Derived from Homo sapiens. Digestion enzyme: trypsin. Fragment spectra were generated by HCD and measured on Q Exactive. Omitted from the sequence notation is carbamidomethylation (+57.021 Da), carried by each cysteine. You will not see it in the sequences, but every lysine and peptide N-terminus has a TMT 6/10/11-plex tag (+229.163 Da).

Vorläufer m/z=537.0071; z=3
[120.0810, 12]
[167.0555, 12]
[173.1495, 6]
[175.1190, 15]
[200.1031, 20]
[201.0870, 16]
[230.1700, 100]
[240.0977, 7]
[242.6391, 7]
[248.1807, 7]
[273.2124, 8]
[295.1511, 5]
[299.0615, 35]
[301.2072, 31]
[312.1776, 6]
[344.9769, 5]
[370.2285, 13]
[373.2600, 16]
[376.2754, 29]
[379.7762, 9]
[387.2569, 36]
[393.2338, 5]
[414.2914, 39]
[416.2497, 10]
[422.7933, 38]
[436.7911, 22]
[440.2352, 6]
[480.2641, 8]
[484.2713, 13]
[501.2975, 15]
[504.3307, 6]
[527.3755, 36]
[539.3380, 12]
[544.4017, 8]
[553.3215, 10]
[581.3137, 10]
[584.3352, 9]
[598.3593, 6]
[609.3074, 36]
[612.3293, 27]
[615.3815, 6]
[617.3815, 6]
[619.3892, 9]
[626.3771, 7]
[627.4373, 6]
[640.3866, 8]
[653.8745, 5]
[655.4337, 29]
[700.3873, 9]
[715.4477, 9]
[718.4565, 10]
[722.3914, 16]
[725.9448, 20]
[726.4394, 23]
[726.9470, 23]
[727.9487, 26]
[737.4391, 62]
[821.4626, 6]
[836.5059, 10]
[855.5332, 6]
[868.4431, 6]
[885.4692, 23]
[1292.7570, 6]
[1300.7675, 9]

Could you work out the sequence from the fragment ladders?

Charge 3+ and m/z 537.0071 put the neutral mass of the precursor at 1607.999 Da.

Reading from the C-terminal end, the y series starts at water plus a proton (19.018):
y1 376.2754: +357.2576 = K(+229.16)
y2 539.3380: +163.0626 = Y
y3 640.3866: +101.0486 = T
y4 737.4391: +97.0525 = P
y5 836.5059: +99.0668 = V
MH+ exceeds the last y ion by 772.50, corresponding to a gap consistent with K(+229.16) + W, after taking off the terminal +229.16

Result: <gap 772.50>VPTYK, incomplete where a mass is shown.

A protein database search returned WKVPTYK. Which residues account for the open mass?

(tmt)-WK(tmt) accounts for the 772.50 gap (calc. 772.500).
Its calculated mass is 1608.001 Da, and the precursor gives 1607.999.

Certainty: very high, 99%
Peaks accounted for:
230.1700 tag ion
376.2754 y1
387.2569 b2^2+
416.2497 b1
436.7911 b3^2+
539.3380 y2
640.3866 y3
737.4391 y4
836.5059 y5